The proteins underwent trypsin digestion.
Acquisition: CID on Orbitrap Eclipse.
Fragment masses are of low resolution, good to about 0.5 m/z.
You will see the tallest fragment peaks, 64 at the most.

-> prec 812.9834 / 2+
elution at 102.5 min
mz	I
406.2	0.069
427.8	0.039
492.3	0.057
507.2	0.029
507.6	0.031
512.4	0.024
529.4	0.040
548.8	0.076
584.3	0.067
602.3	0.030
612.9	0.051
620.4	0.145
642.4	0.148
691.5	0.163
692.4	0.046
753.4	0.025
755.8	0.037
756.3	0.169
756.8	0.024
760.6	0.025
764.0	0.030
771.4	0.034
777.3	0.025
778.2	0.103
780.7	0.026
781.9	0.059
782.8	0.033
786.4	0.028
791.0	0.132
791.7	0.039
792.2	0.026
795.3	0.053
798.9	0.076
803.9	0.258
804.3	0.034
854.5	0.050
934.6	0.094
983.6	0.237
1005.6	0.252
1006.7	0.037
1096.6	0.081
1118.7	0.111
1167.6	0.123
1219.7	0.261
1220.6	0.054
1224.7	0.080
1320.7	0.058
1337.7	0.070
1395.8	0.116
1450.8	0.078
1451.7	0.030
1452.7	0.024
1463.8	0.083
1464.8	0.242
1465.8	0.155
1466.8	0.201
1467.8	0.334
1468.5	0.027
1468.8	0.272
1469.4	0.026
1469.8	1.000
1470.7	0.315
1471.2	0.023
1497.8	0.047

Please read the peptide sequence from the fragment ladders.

Precursor: m/z 812.9834; charge: 2+; neutral mass: 1623.952 Da.

y series, C-terminal residue first, counted from water plus a proton (19.018):
y? 529.4: +510.4 = residues left unassigned
y? 642.4: +113.0 = L/I
y? 771.4: +129.0 = E
y? 934.6: +163.2 = Y
y? 1005.6: +71.0 = A
y? 1118.7: +113.1 = L/I
y? 1219.7: +101.0 = T
Subtract the last y ion from the whole peptide (MH+): 405.3 = T with the terminal +304.21

Reading from the N-terminal end, the b series starts at a proton (1.007):
b1 406.2: +405.2 = T with the terminal +304.21
b2 507.2: +101.0 = T
b3 620.4: +113.2 = L/I
b4 691.5: +71.1 = A
b5 854.5: +163.0 = Y
b6 983.6: +129.1 = E
b7 1096.6: +113.0 = L/I
b8 1167.6: +71.0 = A
b9 1224.7: +57.1 = G
b10 1337.7: +113.0 = L/I
b11 1450.8: +113.1 = L/I
What remains between the final b ion and the whole peptide (MH+, less water)? 156.1 = R

Assigned peptide (tmtpro)-TTIAYELAGLLR, theoretical mass 1623.952 Da. The masses do not tell L from I, so that choice is not read from the ladders.

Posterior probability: 0.99
Peak annotations:
* 1219.7 = y11
* 803.9 = precursor-H2O++
* 1005.6 = y9
* 983.6 = b6
* 691.5 = b4
* 642.4 = y6
* 620.4 = b3
* 1167.6 = b8
* 1118.7 = y10
* 934.6 = y8
* 1096.6 = b7
* 1224.7 = b9
* 1450.8 = b11
* 1337.7 = b10
* 406.2 = b1
* 1220.6 = y11 isotope
* 854.5 = b5
* 692.4 = b4 isotope
* 529.4 = y5
* 1006.7 = y9 isotope
* 771.4 = y7
* 1451.7 = b11 isotope
* 602.3 = b3-H2O
* 507.2 = b2
* 753.4 = y7-H2O